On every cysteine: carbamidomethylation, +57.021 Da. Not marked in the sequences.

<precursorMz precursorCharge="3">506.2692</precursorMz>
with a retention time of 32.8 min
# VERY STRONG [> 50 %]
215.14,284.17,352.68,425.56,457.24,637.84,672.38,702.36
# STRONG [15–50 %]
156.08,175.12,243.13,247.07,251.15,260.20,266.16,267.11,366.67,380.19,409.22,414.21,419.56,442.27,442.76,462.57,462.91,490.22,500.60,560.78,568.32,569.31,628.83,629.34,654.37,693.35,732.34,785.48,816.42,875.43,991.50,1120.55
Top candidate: IEHSQHLFQIHK, 99%
PTMs: none
Calculated mass: 1515.7946 Da
Share of listed intensity explained: 60%
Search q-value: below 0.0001
Observed mass: 1515.786 Da
Explained peaks: {"a2+": 215.14, "b2+": 243.13, "HL internal": 251.15, "y2-H2O+": 266.16, "EH internal": 267.11, "y2+": 284.17, "b6++": 366.67, "b3+": 380.19, "b7-H2O++": 414.21, "y10+++": 425.56, "HSQH internal": 490.22, "b9++": 560.78, "y9++": 569.31, "y10-H2O++": 628.83, "y10-H2O++ isotope": 629.34, "y10++": 637.84, "y5+": 672.38, "y11-H2O++": 693.35, "y11++": 702.36, "b6+": 732.34, "b9+": 1120.55}

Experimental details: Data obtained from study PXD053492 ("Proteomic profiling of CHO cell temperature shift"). Sample origin: Cricetulus griseus. The sample: strain: CHO-K1 (monoclonal antibody producing); material: cells; medium: SFM-II; treatment: 37 °C (no shift). Digestion enzyme: trypsin. Acquired on Orbitrap Eclipse with HCD.